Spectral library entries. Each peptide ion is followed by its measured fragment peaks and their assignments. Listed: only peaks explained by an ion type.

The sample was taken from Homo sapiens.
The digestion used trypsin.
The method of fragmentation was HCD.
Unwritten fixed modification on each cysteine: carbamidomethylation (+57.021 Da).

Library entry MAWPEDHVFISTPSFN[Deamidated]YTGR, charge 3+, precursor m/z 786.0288
110.071[7] = immonium H
120.081[14] = immonium F
136.076[4] = immonium Y
157.098[8] = internal PS-CO
159.092[100] = immonium W
175.090[16] = a2+
175.120[4] = y1+
185.093[4] = internal PS
203.085[8] = b2+
237.134[4] = internal HV
333.190[5] = y3+
342.130[4] = internal PED
389.166[5] = b3+
471.721[8] = y8++
479.187[8] = internal PEDH
496.254[18] = y4+
578.261[12] = internal PEDHV
611.281[5] = y5+
725.325[8] = internal PEDHVF
758.343[5] = y6+
845.382[11] = y7+
942.437[24] = y8+
1043.471[4] = y9+
1130.521[7] = y10+
1243.590[4] = y11+
1390.648[5] = y12+
Match confidence: 0.99

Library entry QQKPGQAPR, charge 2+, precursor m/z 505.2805
175.120[4] = y1+
239.114[16] = b2-H2O+
255.146[6] = y2-NH3+
257.125[5] = b2+
272.173[5] = y2+
283.139[3] = internal PGQ
313.175[5] = y6++
326.182[3] = y3-NH3+
343.209[4] = y3+
354.177[5] = internal PGQA
367.210[4] = b3-H2O+
482.267[3] = b4+
496.277[19] = p-H2O++
528.291[9] = y5+
608.319[4] = y6-NH3+
625.342[100] = y6+
753.437[20] = y7+
Match confidence: 0.99